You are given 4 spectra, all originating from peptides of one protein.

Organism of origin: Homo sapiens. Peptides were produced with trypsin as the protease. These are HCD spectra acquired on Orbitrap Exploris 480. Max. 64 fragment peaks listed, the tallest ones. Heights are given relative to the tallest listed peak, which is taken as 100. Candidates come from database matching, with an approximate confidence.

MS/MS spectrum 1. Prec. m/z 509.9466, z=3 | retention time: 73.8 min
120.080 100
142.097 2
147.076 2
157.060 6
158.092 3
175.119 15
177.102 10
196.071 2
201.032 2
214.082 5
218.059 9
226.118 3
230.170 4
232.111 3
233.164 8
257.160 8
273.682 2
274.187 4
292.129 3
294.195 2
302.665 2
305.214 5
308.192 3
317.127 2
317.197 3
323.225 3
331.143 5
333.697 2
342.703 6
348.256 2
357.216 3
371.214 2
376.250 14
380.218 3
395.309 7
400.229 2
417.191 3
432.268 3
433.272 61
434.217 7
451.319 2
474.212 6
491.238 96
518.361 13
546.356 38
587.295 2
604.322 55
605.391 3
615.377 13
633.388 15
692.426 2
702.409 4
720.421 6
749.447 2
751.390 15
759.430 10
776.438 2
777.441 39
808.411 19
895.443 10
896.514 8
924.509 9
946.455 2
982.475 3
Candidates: {"(+304.21)-AGLSSGFIGC(+57.02)VR": "confident"}
Explained peaks:
120.080,F immonium
158.092,y1-NH3
175.119,y1
218.059,int. GC(+57.02)
257.160,y2-NH3
274.187,y2
292.129,int. SGF
302.665,y5(2+)
305.214,whole tag
317.127,int. GC(+57.02)V
331.143,int. IGC(+57.02)
348.256,a1
376.250,b1
417.191,y3-NH3
433.272,b2
434.217,y3
474.212,y4-NH3
491.238,y4
518.361,a3
546.356,b3
587.295,y5-NH3
604.322,y5
605.391,a4
615.377,b4-H2O
633.388,b4
692.426,a5
702.409,b5-H2O
720.421,b5
749.447,a6
751.390,y6
759.430,b6-H2O
777.441,b6
808.411,y7
895.443,y8
896.514,a7
924.509,b7
982.475,y9

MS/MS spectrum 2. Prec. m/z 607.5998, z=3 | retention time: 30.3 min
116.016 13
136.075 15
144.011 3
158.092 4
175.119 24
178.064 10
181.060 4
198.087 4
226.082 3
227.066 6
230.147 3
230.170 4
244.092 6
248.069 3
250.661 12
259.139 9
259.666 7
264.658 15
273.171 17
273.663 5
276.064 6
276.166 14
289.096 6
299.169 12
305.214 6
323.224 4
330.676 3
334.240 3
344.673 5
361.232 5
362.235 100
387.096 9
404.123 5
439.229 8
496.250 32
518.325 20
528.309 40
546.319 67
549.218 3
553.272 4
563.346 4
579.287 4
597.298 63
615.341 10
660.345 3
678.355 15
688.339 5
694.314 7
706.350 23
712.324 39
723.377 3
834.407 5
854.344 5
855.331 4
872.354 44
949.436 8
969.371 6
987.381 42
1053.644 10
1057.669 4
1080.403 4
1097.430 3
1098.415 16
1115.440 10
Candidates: {"(+304.21)-GPSC(+57.02)QDC(+57.02)DTGYTR": "confident"}
Explained peaks:
136.075,Y immonium
158.092,y1-NH3
175.119,y1
244.092,int. QD
248.069,int. SC(+57.02)
259.139,y2-NH3
276.064,int. DC(+57.02)
276.166,y2
289.096,int. C(+57.02)Q
305.214,whole tag
334.240,a1
362.235,b1
404.123,int. C(+57.02)QD
439.229,y3
496.250,y4
518.325,a3
528.309,b3-H2O
546.319,b3
549.218,y9-H2O(2+)
579.287,y5-H2O
597.298,y5
678.355,a4
688.339,b4-H2O
694.314,y6-H2O
706.350,b4
712.324,y6
834.407,b5
854.344,y7-H2O
855.331,y7-NH3
872.354,y7
949.436,b6
969.371,y8-H2O
987.381,y8
1097.430,y9-H2O
1098.415,y9-NH3
1115.440,y9

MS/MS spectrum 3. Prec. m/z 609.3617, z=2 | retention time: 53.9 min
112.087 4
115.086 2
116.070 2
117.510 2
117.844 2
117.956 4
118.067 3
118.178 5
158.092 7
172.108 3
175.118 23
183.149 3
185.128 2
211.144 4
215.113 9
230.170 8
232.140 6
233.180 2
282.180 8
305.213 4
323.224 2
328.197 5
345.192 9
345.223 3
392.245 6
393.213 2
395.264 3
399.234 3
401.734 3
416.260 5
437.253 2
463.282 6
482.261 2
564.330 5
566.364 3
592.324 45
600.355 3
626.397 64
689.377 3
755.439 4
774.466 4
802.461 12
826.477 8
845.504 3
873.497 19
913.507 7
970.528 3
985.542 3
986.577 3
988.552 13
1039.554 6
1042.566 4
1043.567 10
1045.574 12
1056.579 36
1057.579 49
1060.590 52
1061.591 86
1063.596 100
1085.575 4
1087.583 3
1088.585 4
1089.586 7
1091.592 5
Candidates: {"(+304.21)-SAEPLALGR": "confident"}
Explained peaks:
112.087,R-NH3 immonium
158.092,y1-NH3
175.118,y1
215.113,y2-NH3
232.140,y2
282.180,int. PLA
305.213,whole tag
328.197,y3-NH3
345.223,y3
392.245,b1
395.264,int. PLAL
399.234,y4-NH3
416.260,y4
463.282,b2
564.330,a3
592.324,b3
600.355,parent-H2O(2+)
626.397,y6
689.377,b4
755.439,y7
774.466,a5
802.461,b5
826.477,y8
845.504,a6
873.497,b6
986.577,b7

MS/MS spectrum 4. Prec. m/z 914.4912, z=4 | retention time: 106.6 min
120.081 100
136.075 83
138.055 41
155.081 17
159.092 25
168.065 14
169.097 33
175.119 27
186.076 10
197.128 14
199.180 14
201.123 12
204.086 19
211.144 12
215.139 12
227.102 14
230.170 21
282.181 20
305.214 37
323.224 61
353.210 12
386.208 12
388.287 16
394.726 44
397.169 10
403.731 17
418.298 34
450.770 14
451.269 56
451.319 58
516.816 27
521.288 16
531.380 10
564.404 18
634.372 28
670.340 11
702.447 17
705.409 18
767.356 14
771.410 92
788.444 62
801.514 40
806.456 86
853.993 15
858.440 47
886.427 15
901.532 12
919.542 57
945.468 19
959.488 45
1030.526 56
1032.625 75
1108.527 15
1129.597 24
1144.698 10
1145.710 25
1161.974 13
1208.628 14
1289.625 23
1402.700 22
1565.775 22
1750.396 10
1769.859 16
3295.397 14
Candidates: {"(+304.21)-TDIATLLIPAITTADAGFYLC(+57.02)VATSPAGTAQAR": "confident"}
Explained peaks:
120.081,F immonium
136.075,Y immonium
169.097,int. PA
175.119,y1
197.128,int. TL-H2O
211.144,int. IP
215.139,int. TL
282.181,int. IPA
305.214,whole tag
386.208,y8(2+)
521.288,b2
634.372,b3
705.409,b4
771.410,y8
788.444,b5-H2O
806.456,b5
858.440,y9
901.532,b6-H2O
919.542,b6
959.488,y10
1030.526,y11
1032.625,b7
1129.597,y12
1145.710,b8
1289.625,y13
1402.700,y14
1565.775,y15
1769.859,y17

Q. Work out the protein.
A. Basement membrane-specific heparan sulfate proteoglycan core protein (HSPG2, P98160).